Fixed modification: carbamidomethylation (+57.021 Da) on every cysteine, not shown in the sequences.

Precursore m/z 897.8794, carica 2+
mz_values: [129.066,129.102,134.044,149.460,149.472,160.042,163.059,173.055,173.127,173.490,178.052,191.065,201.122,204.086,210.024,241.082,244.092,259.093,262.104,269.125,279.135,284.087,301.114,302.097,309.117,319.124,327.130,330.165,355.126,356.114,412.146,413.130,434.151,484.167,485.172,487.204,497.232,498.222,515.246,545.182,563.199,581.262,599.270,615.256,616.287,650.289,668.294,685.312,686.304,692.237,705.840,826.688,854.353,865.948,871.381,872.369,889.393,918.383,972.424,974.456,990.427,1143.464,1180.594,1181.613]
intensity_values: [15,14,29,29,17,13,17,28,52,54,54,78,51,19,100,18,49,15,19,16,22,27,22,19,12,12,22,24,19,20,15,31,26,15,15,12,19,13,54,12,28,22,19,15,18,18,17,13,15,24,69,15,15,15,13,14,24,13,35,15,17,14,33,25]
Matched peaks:
129.066 internal-GA
134.044 y1
173.055 y2-18
173.127 a2
191.065 y2
201.122 b2
241.082 internal-EE-18
244.092 y3-18
259.093 internal-EE
262.104 y3
284.087 internal-EN[+0.9840]G-18
301.114 y4-18
302.097 internal-EN[+0.9840]G
319.124 y4
330.165 b3
434.151 y5
487.204 internal-LEEN[+0.9840]
497.232 b5-18
498.222 b5-17
515.246 b5
545.182 y6-18
563.199 y6
599.270 b6-17
616.287 b6
685.312 b7-18
686.304 b7-17
692.237 y7
871.381 b9-18
872.369 b9-17
889.393 b9
972.424 b10-18
990.427 b10
Possible sequences:
* TVENATSGETLEEN[+0.9840]GAGD | confident
Formula: C70H111N19O36
Calculated mass: 1793.7439 Da
Error: +0.2 ppm
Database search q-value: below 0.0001
Neutral mass: 1793.744 Da

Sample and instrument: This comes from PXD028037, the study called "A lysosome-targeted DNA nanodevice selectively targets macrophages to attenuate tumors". This sample is of Mus musculus origin. Cells lysed in 4% sodium deoxycholate, reduced with DTT, alkylated with iodoacetamide, trypsin digested overnight, SDC removed by TFA precipitation, desalted on Oasis HLB µElution plate; LC-MS/MS on Orbitrap Fusion Lumos. The proteins were cleaved with trypsin. Acquisition: HCD on Orbitrap Fusion Lumos.